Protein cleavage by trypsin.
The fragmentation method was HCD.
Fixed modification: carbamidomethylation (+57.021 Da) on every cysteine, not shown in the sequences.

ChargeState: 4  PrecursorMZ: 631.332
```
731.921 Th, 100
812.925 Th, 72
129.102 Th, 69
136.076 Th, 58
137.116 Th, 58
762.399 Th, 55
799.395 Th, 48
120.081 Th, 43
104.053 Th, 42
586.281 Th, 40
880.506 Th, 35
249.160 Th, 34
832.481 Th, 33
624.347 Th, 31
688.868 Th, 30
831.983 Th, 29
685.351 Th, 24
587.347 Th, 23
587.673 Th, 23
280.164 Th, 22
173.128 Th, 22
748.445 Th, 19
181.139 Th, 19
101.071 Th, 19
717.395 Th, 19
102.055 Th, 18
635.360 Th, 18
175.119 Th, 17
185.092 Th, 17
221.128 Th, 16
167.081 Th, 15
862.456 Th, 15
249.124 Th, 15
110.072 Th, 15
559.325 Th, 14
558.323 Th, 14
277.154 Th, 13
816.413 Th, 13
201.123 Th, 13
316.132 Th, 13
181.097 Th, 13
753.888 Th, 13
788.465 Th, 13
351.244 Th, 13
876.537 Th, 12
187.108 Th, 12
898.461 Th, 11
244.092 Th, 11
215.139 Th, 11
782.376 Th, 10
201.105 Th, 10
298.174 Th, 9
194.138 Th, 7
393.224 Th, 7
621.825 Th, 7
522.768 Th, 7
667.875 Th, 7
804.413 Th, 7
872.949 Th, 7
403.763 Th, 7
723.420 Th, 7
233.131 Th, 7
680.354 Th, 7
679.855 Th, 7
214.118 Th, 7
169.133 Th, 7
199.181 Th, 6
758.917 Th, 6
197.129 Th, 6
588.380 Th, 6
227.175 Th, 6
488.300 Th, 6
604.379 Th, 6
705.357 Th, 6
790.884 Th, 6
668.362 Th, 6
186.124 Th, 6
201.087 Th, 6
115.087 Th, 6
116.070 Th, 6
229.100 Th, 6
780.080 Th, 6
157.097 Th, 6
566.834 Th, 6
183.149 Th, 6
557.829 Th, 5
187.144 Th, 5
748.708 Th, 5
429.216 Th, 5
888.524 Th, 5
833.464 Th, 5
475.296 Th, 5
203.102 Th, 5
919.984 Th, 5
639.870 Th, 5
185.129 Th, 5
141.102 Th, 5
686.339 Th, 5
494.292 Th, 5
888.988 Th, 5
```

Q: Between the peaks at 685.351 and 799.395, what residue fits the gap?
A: It works out to 114.044, which fits asparagine (N) (residue mass 114.043).

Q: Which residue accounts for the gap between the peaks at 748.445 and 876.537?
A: The peaks are 128.092 apart, matching lysine (K) with residue mass 128.095.

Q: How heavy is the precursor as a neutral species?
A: Multiplying (m/z − 1.00728) by 4 gives a neutral mass of 2521.299 Da.

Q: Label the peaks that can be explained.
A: y1 +R = 175.12; y3 +FA = 393.22; y5 +NK = 635.36; y6 +I = 748.45; y7 +K = 876.54; y9^2 +QQ = 566.83; y10^2 +D = 624.35; y11^2 +E = 688.87; y12^2 +F = 762.40; y13^2 +T = 812.93; y14^2 +V = 862.46; b6 = 586.28; b7 +V = 685.35; b8 +N = 799.40; b9 +V = 898.46; y8-NH3^2 = 494.29; y9-NH3^2 = 558.32; y11-H2O^2 = 679.86; y11-NH3^2 = 680.35; y12-NH3^2 = 753.89; y13-NH3^2 = 804.41; b8-NH3 = 782.38; internal AAA = 214.12; imm. Q = 101.07; imm. E = 102.06; imm. F = 120.08

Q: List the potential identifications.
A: KAAAEDVNVTFEDQQKINKFAR (near certain, 99%)

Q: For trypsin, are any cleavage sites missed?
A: The chain stayed uncut after K1, K16 and K19, which makes 3.

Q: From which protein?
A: Prefoldin subunit 4 (PFDN4, Q9NQP4), residues 7 to 28.